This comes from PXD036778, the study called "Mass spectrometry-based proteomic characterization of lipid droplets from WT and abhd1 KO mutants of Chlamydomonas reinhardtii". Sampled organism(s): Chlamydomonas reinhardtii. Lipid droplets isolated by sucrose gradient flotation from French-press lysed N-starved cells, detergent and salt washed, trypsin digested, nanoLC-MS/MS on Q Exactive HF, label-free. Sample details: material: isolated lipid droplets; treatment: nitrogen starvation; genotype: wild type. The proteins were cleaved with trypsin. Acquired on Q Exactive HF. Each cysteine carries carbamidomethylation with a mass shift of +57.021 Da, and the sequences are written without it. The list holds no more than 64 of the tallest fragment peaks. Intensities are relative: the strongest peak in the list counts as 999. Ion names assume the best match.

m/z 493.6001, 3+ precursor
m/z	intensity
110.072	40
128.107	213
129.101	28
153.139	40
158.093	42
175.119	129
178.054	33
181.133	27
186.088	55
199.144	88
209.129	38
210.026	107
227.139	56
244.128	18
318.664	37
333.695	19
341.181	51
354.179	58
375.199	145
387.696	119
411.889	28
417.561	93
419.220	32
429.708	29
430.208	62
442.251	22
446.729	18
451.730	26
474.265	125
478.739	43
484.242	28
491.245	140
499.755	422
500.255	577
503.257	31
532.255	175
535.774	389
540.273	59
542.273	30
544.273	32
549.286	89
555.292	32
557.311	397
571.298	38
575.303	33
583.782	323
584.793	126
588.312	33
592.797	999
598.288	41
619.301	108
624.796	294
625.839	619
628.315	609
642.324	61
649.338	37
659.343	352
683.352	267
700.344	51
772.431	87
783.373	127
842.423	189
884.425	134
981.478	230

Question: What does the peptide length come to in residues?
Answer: 13 residues.

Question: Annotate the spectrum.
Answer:
* 175.119 = y1
* 375.199 = y3
* 474.265 = y4
* 659.343 = y6
* 772.431 = y7
* 557.311 = y10^2+
* 625.839 = y11^2+
* 417.561 = y11^3+
* 683.352 = y12^2+
* 318.664 = b5^2+
* 354.179 = b6^2+
* 503.257 = b9^2+
* 588.312 = b11^2+
* 158.093 = y1-NH3
* 642.324 = y6-NH3
* 619.301 = b5-NH3
* 110.072 = immonium H

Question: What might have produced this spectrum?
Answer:
1. LDHNRALGQVAER | 0.99